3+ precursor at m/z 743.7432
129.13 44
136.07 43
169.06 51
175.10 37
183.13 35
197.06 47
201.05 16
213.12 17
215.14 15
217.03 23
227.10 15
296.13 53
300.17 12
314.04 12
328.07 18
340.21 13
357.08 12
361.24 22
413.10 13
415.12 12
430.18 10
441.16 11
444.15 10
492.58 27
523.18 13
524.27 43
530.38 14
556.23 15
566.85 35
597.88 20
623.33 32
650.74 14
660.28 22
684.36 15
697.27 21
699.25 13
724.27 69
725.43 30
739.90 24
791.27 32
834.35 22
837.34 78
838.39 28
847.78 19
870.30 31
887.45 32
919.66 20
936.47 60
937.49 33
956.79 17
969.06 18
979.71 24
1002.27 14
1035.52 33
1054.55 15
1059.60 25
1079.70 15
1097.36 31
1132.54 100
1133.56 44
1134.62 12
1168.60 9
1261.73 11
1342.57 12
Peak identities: 175.10 y1 +R; 361.24 y3 +AD; 524.27 y4 +Y; 724.27 y6 +TV; 837.34 y7 +I; 936.47 y8 +V; 1035.52 y9 +V; 1132.54 y10 +P; 566.85 y10^2+; 1342.57 y12 +PI; 217.03 b2 +TD; 887.45 b8; 444.15 b8^2+; 492.58 b9^2+ +P; 1097.36 b10 +I; 597.88 b11^2+ +P; 697.27 b13^2+ +VV; 699.25 b6-H2O; 623.33 y5 or y11^2+; 136.07 Imm-Y; 725.43 y6 M+1; 838.39 y7 M+1; 937.49 y8 M+1; 1133.56 y10 M+1
Top candidate: TDSIEK[+43.0058]GLPIPVVITVYADR (prob. 0.80)

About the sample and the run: Protein digestion was performed with trypsin. Instrument and fragmentation method: Orbitrap Fusion, HCD. Fragment m/z values are accurate only to about 0.5.